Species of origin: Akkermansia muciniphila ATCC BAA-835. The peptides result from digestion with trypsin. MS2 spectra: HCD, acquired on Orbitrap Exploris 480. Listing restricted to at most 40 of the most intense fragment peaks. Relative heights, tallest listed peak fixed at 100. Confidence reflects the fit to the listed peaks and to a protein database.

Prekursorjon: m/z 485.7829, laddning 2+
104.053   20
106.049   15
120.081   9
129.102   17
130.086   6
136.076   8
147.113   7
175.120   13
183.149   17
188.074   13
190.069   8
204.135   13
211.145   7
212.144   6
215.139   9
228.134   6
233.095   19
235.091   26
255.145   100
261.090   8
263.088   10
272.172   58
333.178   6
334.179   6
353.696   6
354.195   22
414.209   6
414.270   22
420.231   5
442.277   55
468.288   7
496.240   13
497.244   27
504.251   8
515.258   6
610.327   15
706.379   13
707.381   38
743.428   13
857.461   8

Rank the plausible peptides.
LNTLDPAVK (confidence 0.98)

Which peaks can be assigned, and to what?
y1-H2O 129.102 | y1-NH3 130.086 | y1 147.113 | b2 228.134 | y4 414.270 | y8-H2O 2+ 420.231 | b7-H2O 707.381 | y7 743.428 | y8 857.461

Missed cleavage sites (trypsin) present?
It has none.